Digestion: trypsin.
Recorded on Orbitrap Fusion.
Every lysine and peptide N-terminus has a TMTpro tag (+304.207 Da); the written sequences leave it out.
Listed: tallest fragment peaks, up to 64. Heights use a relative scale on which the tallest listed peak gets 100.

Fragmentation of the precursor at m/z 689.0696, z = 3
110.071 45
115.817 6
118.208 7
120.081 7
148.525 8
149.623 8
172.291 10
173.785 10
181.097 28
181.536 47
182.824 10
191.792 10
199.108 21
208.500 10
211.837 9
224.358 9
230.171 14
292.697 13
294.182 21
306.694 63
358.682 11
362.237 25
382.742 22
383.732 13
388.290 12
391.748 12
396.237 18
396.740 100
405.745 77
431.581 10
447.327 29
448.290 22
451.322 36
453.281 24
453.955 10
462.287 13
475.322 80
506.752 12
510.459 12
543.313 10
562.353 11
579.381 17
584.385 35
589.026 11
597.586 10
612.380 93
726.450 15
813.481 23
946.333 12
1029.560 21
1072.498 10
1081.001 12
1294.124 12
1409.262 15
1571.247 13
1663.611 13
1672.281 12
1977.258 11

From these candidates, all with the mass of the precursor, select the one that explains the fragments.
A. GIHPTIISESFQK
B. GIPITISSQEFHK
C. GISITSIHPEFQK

A (GIHPTIISESFQK).

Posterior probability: 99%
Assignments: {"110.07": "imm. H", "120.08": "imm. F", "181.10": "internal-PT-H2O", "199.11": "internal-PT", "306.69": "b3++", "362.24": "b1+", "396.74": "b5-H2O++", "405.75": "b5++", "447.33": "a2+", "451.32": "y1+", "453.28": "b6-H2O++", "462.29": "b6++", "475.32": "b2+", "579.38": "y2+", "584.39": "a3+", "612.38": "b3+", "726.45": "y3+", "813.48": "y4+", "1029.56": "y6+"}